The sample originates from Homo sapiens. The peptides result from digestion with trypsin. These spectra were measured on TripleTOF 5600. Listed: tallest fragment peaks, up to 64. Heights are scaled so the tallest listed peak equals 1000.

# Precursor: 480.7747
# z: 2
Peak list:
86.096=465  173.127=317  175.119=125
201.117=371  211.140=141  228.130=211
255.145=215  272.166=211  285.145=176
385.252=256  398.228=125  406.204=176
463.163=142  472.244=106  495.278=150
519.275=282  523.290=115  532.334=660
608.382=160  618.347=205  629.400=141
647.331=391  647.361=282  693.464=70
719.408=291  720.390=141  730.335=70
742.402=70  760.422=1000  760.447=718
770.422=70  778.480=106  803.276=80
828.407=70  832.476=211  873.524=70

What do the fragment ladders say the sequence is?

For the precursor at m/z 480.7747 in charge state 2+, the neutral mass is 959.535 Da.

y ladder as read from the C-terminus, with water plus a proton (19.018) as the base:
y1 175.119: +156.101 = R
y2 272.166: +97.047 = P
y3 385.252: +113.086 = L/I
y4 532.334: +147.082 = F
y5 647.361: +115.027 = D
y6 760.447: +113.086 = L/I
y7 873.524: +113.077 = L/I
Spacing between the final y ion and MH+: 87.02 = S

It matches SLLDFLPR, which is 959.544 Da by calculation. Telling L from I takes more than these masses.

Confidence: 99%
Fragment matches: y1 at 175.119, y2 at 272.166, y3 at 385.252, y4 at 532.334, y5 at 647.361, y6 at 760.447, y7 at 873.524, y2-NH3 at 255.145, a2 at 173.127, immonium L/I at 86.096